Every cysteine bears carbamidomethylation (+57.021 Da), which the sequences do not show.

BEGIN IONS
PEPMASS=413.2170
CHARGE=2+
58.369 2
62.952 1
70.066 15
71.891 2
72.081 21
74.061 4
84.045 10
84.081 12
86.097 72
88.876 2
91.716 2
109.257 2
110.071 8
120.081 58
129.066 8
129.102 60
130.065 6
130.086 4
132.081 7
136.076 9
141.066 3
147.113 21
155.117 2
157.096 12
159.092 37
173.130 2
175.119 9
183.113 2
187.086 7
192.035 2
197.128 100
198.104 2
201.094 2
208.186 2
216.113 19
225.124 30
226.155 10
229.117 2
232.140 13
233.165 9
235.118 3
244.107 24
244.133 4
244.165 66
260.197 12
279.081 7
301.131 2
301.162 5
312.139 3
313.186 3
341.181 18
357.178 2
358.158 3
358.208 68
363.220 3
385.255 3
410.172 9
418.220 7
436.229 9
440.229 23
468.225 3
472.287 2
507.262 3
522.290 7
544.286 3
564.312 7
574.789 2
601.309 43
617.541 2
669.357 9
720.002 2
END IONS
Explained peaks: 70.066 Imm-P | 84.045 a1 | 84.081 Imm-K-NH3 | 86.097 Imm-L/I | 129.102 y1-H2O | 130.086 y1-NH3 | 147.113 y1 | 159.092 Imm-W | 197.128 a2 | 216.113 internal GW-CO | 225.124 b2 | 226.155 y2-H2O | 244.107 internal GW | 244.165 y2 | 301.131 internal WN | 341.181 y3-NH3 | 358.208 y3 | 440.229 a4 | 468.225 b4 | 544.286 y4 | 601.309 y5
ID: [Gln->pyro-Glu]-QLGWNPK (99%)
Modified residues: cyclisation to pyroglutamate on the N-terminus
Monoisotopic mass: 824.4181 Da
Error: +1.6 ppm
Intensity explained: 67%
Cleavages seen: 5 of 6
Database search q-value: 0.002

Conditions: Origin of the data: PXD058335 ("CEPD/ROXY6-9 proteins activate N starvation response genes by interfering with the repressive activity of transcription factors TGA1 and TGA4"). Sample organism: Arabidopsis thaliana. The protein sample was treated with trypsin for digestion. MS/MS acquired on Q Exactive HF. Fragment m/z values are singly charged equivalents where a charge could be assigned, and as recorded otherwise.